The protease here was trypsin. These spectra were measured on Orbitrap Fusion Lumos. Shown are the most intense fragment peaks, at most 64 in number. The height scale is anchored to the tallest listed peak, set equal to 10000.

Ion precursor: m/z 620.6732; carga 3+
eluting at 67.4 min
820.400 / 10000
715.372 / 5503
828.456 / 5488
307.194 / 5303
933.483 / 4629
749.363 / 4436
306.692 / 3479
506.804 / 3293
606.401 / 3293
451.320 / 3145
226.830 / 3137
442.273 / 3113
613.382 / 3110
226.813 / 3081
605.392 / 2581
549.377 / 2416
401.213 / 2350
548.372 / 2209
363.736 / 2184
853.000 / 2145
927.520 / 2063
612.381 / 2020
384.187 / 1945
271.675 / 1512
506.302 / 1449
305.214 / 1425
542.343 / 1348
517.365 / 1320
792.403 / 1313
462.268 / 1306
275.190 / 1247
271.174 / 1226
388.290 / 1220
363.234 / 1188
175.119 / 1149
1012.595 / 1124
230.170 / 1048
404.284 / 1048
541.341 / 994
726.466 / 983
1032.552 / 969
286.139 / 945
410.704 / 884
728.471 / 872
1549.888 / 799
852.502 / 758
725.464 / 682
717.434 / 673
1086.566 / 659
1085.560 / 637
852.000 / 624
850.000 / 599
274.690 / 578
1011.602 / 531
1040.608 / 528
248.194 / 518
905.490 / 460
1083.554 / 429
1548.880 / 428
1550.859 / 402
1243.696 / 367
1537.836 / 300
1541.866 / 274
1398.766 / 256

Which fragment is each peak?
{"y1 +R": 175.119, "y3 +PE": 401.213, "y6 +SNL": 715.372, "y7 +I": 828.456, "y8 +V": 927.520, "y9 +L": 1040.608, "b4": 749.363, "b5 +A": 820.400, "b6 +L": 933.483, "b7 +V": 1032.552, "y3-NH3": 384.187, "a5": 792.403, "a6": 905.490, "intact tag": 305.214}

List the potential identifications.
#1 (tmtpro)-EEEGALVISNLPER (99%)

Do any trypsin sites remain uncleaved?
It has none.

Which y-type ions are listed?
y1, y3, y6, y7, y8 and y9.